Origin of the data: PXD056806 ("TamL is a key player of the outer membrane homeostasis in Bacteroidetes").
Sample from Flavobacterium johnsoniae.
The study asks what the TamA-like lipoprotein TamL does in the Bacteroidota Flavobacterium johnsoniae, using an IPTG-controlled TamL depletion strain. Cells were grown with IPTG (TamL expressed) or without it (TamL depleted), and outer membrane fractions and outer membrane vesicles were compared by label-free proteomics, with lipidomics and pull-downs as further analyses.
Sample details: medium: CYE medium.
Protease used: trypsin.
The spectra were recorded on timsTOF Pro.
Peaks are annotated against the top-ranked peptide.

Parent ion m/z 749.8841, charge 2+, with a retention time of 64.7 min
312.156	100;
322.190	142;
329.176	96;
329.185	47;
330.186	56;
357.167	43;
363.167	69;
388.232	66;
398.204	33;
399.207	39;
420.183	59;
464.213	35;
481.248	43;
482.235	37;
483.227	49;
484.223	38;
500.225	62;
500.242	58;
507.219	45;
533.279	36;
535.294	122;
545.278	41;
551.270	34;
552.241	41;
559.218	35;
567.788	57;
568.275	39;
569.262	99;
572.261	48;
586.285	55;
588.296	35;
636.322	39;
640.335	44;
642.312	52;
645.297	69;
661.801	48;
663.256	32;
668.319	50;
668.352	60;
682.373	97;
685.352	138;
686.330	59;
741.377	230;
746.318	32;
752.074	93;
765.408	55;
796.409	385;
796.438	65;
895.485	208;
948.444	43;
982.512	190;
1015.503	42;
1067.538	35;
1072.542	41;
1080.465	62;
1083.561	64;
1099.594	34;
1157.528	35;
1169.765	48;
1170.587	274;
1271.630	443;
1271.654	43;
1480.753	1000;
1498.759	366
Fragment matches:
312.156  b3-NH3
322.190  y2
329.185  b3
398.204  b4-H2O
500.242  b5-NH3
533.279  y9-H2O++
535.294  y4
586.285  b6-H2O
636.322  y11++
682.373  y5
685.352  b7-H2O
686.330  b7-NH3
741.377  precursor-NH3++
796.409  y6
895.485  y7
982.512  y8
1083.561  y9
1170.587  y10
1271.630  y11
1498.759  precursor
Assignment: QVTSTSVNFNVFR
Assignment confidence: confident
Other candidates: -
Molecular formula: C66H103N19O21; Monoisotopic mass: 1497.7576 Da; Cleavages seen: 9 of 12; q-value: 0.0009; Termini: one end was not made by the enzyme; Residues the ladder does not order: Q1-V2, N10-V11, F12-R13